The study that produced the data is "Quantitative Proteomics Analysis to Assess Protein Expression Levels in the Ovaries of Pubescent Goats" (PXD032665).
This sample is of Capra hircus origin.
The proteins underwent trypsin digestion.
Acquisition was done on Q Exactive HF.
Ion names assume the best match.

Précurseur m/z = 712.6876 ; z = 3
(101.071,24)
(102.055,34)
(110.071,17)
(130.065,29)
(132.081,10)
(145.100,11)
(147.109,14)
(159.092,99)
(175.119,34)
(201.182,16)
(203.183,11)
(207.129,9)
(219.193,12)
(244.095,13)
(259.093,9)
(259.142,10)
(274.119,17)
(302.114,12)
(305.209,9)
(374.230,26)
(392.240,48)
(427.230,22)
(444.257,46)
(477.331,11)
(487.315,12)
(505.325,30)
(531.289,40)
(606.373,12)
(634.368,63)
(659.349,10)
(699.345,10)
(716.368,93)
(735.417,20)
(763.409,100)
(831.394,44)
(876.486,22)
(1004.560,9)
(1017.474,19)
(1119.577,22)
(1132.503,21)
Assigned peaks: y1 175.12, y4 444.26, y5 531.29, y6 659.35, y7 716.37, y8 831.39, y9 1017.47, y10 1132.50, b1 392.24, b2 505.33, b3 634.37, b4 763.41, b5 876.49, b6 1004.56, b7 1119.58, y2-NH3 259.14, y4-NH3 427.23, y7-NH3 699.35, b2-H2O 487.32, a2 477.33, a3 606.37, a4 735.42, internal QD 244.10, internal EE 259.09, internal DW-CO 274.12, internal DW 302.11, immonium Q 101.07, immonium E 102.06, immonium W 159.09
ID: [+304.2054]-SIEELQDWDGQSPATR (99%)
Mods: an iTRAQ 8-plex tag on the N-terminus | Chemical formula: C84[13C]7H142N25[15N]O33 | Calculated monoisotopic mass: 2135.0438 Da | Share of listed intensity explained: 85% | Bonds covered: 13 of 15 | Neutral mass: 2135.041 Da